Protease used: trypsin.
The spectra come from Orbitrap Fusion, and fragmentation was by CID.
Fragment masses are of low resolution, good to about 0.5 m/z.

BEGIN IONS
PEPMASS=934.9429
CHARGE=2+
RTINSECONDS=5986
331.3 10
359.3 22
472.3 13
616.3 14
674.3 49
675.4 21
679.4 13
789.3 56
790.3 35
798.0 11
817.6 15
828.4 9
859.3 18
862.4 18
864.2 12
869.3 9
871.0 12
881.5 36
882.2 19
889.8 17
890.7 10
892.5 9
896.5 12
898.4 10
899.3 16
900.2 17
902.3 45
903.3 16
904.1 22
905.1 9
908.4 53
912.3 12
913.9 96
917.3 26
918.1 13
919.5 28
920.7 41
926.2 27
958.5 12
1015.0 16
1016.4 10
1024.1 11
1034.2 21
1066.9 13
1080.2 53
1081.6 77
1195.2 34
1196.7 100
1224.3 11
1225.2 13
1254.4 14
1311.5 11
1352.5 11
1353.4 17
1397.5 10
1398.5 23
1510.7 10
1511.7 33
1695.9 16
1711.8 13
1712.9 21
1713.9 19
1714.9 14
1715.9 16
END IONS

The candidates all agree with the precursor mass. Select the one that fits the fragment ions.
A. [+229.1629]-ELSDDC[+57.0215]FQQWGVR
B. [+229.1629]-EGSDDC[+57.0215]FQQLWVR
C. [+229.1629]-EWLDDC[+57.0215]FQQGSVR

A.

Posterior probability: 99%
Assignments: y7 (920.7); y8 (1080.2); y9 (1195.2); y11 (1397.5); y12 (1510.7); b1 (359.3); b2 (472.3); b4 (674.3); b5 (789.3); b9 (1352.5); y3 or a1 (331.3); b4 13C (675.4); b5 13C (790.3)